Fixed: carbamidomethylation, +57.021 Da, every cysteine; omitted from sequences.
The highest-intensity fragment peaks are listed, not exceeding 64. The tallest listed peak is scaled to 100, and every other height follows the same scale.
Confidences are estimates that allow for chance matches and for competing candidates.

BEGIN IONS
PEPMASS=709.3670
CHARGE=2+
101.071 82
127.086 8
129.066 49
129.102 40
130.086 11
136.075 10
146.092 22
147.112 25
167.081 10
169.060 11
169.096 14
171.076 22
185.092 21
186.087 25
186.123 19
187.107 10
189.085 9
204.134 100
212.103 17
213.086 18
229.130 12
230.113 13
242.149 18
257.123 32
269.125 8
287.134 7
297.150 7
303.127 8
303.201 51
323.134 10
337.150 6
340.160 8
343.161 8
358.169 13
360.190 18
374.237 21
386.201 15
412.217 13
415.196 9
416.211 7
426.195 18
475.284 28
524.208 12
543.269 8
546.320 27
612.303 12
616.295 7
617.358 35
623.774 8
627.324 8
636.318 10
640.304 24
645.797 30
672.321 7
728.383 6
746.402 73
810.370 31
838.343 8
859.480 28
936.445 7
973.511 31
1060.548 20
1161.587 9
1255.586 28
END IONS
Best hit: AGQTSNIEAATAVGK
Estimated confidence: high, 99%
Modifications: none
Chemical formula: C58H100N18O23
Explained intensity: 66%
Backbone bonds with an ion: 13 of 14
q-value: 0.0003
Observed mass: 1416.719 Da
Order taken from the database: A1-G2
Peak annotations: 101.071 -> a2, 129.066 -> b2, 129.102 -> y1-H2O, 130.086 -> y1-NH3, 147.112 -> y1, 171.076 -> TS-H2O internal, 186.087 -> GQ internal, 186.123 -> y2-H2O, 187.107 -> y2-NH3, 189.085 -> TS internal, 204.134 -> y2, 212.103 -> QT-H2O internal, 229.130 -> a3, 230.113 -> QT internal, 257.123 -> b3, 269.125 -> GQT-H2O internal, 287.134 -> GQT internal, 303.127 -> TSN internal, 303.201 -> y3, 340.160 -> b4-H2O, 358.169 -> b4, 374.237 -> y4, 416.211 -> TSNI internal, 475.284 -> y5, 546.320 -> y6, 617.358 -> y7, 672.321 -> b7, 728.383 -> y8-H2O, 746.402 -> y8, 859.480 -> y9, 973.511 -> y10, 1060.548 -> y11, 1161.587 -> y12

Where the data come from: For digestion, trypsin was used. MS instrument: Q Exactive. Charge deconvolution was applied to those fragments whose charge was readable.